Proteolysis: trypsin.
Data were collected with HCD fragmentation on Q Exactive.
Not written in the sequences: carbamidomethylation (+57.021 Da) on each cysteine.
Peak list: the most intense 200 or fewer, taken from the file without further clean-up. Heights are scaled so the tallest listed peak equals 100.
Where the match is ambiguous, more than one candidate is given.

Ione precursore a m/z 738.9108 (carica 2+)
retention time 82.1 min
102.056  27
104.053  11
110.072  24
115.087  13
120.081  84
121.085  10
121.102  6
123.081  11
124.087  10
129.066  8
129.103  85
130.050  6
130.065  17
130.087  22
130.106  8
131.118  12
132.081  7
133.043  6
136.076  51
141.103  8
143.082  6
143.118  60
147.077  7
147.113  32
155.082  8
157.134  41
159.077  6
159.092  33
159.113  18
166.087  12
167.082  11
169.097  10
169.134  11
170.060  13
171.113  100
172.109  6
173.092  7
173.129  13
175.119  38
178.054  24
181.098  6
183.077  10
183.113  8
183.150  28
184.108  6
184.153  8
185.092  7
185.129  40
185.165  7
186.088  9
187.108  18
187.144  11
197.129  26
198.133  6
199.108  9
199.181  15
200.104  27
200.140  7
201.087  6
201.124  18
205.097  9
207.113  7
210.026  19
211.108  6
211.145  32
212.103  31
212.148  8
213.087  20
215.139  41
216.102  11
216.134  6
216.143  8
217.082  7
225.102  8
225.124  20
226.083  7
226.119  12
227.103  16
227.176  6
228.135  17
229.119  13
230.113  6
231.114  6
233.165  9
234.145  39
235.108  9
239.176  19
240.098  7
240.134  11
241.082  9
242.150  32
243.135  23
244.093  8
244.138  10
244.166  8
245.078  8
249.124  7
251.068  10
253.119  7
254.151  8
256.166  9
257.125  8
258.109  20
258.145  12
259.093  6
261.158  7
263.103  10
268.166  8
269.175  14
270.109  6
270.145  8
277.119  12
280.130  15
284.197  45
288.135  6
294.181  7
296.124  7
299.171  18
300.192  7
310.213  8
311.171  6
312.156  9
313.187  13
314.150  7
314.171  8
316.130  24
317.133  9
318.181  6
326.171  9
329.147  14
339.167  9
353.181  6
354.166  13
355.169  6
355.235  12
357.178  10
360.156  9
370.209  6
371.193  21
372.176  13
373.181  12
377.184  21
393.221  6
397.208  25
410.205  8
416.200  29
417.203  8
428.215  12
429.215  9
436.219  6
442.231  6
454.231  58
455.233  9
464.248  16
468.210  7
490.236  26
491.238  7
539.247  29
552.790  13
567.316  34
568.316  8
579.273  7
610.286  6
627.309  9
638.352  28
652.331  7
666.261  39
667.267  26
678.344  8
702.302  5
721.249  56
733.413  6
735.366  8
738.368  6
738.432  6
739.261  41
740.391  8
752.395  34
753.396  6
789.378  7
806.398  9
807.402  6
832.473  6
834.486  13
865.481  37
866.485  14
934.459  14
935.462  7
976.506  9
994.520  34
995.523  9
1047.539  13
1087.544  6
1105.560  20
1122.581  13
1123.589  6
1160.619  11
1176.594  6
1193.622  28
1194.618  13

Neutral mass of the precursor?
Taking the proton mass 1.00728 off the m/z and then multiplying by 2 gives 1475.807 Da.

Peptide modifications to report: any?
The answer is no.

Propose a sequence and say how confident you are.
VAIAQELNALGYSK
Estimated probability: 0.99
Other candidates: none in contention

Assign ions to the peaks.
imm. E 102.056
y1-H2O 129.103
y1-NH3 130.087
imm. Y 136.076
a2 143.118
y1 147.113
b2 171.113
y2-H2O 216.134
y2 234.145
int(ALG) 242.150
int(AIA) 256.166
b3 284.197
int(LNA) 299.171
int(IAQ) 313.187
int(AQE) 329.147
int(ELN-H2O) 339.167
int(QEL-H2O) 353.181
b4 355.235
int(ELN) 357.178
int(QEL) 371.193
y3 397.208
int(ELNA) 428.215
y4-H2O 436.219
int(IAQE) 442.231
y4 454.231
y4 isotope 455.233
y10-H2O(2+) 552.790
y5 567.316
y5 isotope 568.316
y6 638.352
y7-NH3 735.366
y7 752.395
y7 isotope 753.396
y8 865.481
y8 isotope 866.485
y9-H2O 976.506
y9 994.520
y9 isotope 995.523
y10-NH3 1105.560
y10 1122.581
y10 isotope 1123.589
y11-NH3 1176.594
y11 1193.622
y11 isotope 1194.618

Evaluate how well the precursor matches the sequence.
The computed m/z is 738.9065; the error is therefore +5.9 ppm.

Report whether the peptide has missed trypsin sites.
None.

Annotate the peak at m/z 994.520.
m/z 994.520: y9, the last 9 residues (ELNALGYSK), charge 1+.

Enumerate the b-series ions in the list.
b2, b3 and b4.